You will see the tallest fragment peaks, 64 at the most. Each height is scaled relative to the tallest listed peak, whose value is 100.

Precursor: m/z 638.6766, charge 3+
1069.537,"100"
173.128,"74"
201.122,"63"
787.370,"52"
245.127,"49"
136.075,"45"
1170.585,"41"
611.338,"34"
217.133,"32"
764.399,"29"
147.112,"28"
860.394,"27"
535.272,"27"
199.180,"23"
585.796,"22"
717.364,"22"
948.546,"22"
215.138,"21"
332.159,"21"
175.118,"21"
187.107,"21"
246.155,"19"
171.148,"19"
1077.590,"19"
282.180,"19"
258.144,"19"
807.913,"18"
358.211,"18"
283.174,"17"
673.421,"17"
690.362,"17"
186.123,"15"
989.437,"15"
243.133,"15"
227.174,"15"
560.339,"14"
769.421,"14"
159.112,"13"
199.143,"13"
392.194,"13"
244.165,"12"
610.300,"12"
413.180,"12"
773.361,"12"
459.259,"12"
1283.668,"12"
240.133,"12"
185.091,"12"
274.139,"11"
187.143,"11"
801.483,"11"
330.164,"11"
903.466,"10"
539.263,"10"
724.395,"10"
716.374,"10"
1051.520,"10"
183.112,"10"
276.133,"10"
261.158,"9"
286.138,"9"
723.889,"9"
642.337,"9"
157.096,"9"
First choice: LSVSPFITPGKPWEEAR (confidence 0.99)
Mods: none
Molecular formula: C89H136N22O25
Calculated monoisotopic mass: 1913.0047 Da
Precursor error: +1.7 ppm
Share of listed intensity explained: 46%
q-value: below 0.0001
Protein match: Rho GTPase-activating protein 35 (ARHGAP35, A0A671W3B9)
Residues: 440-456
Observed mass: 1913.008 Da
Identified fragments: 173.128 [a2], 175.118 [y1], 183.112 [b2-18], 201.122 [b2], 246.155 [y2], 274.139 [internal-SVS], 282.180 [b3-18], 283.174 [internal-PGK], 332.159 [internal-SPF], 358.211 [internal-PFI], 413.180 [internal-PWE], 459.259 [internal-PFIT], 535.272 [y9(2+)], 585.796 [y10(2+)], 642.337 [y11(2+)], 764.399 [y13(2+)], 787.370 [y6], 807.913 [y14(2+)], 1051.520 [y9-18], 1069.537 [y9], 1170.585 [y10], 1283.668 [y11]

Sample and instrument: Species of origin: Sparus aurata. Sample conditions: material: skin mucus; treatment: hypoxia. Protease used: trypsin. The mass spectrometer was Q Exactive.